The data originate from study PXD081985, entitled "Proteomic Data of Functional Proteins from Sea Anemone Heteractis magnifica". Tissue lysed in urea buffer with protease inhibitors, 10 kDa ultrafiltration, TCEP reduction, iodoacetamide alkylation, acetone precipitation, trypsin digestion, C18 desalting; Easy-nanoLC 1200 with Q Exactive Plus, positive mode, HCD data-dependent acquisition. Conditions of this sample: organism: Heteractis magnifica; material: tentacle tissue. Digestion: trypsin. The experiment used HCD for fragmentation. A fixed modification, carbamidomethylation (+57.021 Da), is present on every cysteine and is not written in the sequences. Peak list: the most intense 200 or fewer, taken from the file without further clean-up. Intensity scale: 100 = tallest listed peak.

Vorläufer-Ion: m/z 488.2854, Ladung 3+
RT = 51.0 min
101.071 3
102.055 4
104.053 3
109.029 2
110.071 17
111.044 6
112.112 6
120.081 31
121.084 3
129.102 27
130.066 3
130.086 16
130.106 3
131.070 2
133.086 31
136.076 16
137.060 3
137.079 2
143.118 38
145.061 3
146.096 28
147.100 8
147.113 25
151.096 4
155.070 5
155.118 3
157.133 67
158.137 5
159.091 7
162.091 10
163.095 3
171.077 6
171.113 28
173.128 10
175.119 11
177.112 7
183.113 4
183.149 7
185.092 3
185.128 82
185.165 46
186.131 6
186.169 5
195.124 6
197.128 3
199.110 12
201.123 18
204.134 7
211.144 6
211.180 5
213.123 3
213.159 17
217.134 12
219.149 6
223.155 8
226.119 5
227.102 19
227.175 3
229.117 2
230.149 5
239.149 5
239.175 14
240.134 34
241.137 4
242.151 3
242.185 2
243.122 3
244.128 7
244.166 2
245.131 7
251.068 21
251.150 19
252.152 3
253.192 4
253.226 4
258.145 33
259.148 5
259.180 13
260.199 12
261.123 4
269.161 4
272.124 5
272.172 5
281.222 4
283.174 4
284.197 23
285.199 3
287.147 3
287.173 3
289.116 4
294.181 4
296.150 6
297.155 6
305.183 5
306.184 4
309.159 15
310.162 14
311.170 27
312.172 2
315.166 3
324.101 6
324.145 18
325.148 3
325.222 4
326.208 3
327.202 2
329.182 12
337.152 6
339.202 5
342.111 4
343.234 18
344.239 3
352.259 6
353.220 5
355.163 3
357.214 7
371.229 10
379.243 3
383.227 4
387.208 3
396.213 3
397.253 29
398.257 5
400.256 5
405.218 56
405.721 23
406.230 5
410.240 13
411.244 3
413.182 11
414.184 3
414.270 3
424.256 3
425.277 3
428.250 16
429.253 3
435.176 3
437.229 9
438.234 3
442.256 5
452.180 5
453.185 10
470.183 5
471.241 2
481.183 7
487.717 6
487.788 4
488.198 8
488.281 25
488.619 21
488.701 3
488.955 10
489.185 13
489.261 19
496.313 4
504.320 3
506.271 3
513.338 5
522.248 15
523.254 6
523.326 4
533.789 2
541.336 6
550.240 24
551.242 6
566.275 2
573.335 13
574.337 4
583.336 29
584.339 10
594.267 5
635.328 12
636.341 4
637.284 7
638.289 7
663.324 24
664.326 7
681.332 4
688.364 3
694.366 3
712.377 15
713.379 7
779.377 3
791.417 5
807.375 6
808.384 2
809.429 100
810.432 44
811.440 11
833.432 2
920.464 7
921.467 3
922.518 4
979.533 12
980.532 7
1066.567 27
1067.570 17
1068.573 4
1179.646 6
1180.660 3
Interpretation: IAVLSGIPEWHLK, probability 99%
Formula: C70H111N17O17 | Monoisotopic mass: 1461.8344 Da | Error: -0.0 ppm | Intensity explained: 49% | Backbone bonds with an ion: 11 of 12 | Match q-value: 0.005 | Residues the ladder does not order: I1-A2
Annotated peaks:
y6 809.43
b2 185.13
a2 157.13
y6²⁺ 405.22
y6 M+1 810.43
int(LSG-H2O) 240.13
int(LSG) 258.15
y4 583.34
y3 397.25
y9 1066.57
y1-H2O 129.10
y1 147.11
precursor³⁺ 488.28
int(PEWHL) 663.32
int(PEWH) 550.24
y6²⁺ M+1 405.72
b3 284.20
precursor³⁺ M+1 488.62
imm. H 110.07
y9 M+1 1067.57
y1-NH3 130.09
y5 712.38
y8 979.53
y2 260.20
y6 M+2 811.44
int(PEW) 413.18
precursor³⁺ M+2 488.96
int(AVLS) 371.23
int(EWH) 453.19
y4 M+1 584.34
int(WHL) 437.23
y8 M+1 980.53
int(PEWHL) M+1 664.33
int(VLSG) 357.21
y5 M+1 713.38
imm. W 159.09
b6 541.34
y10 1179.65
int(PEWH) M+1 551.24
b2 M+1 186.13
y3 M+1 398.26
y6-H2O 791.42
a6 513.34
a2 M+1 158.14
int(LSG) M+1 259.15
y9 M+2 1068.57
int(LSG-H2O) M+1 241.14
imm. E 102.06
y7 922.52
b6-H2O 523.33
y10 M+1 1180.66
int(EWH-H2O) 435.18
b3 M+1 285.20
y6-H2O²⁺ 396.21
int(WHL) M+1 438.23
y5-H2O 694.37
y1-H2O M+1 130.11
y3-H2O 379.24
int(PEW) M+1 414.18
int(EWHL) 566.28
y2-H2O 242.19
y9²⁺ 533.79